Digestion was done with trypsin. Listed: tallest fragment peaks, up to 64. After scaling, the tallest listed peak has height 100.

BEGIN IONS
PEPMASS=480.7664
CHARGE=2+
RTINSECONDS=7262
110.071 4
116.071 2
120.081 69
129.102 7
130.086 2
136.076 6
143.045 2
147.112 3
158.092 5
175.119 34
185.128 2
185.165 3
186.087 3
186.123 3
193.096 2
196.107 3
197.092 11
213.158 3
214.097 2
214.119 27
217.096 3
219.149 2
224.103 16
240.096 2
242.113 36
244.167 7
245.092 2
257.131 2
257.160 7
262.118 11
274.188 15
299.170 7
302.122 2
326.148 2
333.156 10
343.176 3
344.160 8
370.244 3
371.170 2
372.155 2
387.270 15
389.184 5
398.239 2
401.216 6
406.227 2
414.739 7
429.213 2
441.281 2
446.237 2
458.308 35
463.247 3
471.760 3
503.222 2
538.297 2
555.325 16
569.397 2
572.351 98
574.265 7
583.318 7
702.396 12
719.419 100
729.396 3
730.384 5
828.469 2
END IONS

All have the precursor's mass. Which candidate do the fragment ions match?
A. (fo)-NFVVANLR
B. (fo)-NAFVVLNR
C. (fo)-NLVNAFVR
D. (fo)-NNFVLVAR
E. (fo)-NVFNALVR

E, sequence (fo)-NVFNALVR.

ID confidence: fairly confident, 90%
Fragment ions: immonium F = 120.081 | b1 = 143.045 | y1-NH3 = 158.092 | y1 = 175.119 | int. AL = 185.128 | int. LV-CO = 185.165 | int. NA = 186.087 | int. LV = 213.158 | a2 = 214.119 | b2-H2O = 224.103 | b2 = 242.113 | y2-NH3 = 257.160 | int. FN = 262.118 | y2 = 274.188 | int. NAL = 299.170 | int. FNA = 333.156 | y3-NH3 = 370.244 | b3-H2O = 371.170 | b3-NH3 = 372.155 | y3 = 387.270 | b3 = 389.184 | int. NALV = 398.239 | y4-NH3 = 441.281 | int. FNAL = 446.237 | y4 = 458.308 | precursor-H2O++ = 471.760 | b4 = 503.222 | y5-NH3 = 555.325 | y5 = 572.351 | b5 = 574.265 | y6-NH3 = 702.396 | y6 = 719.419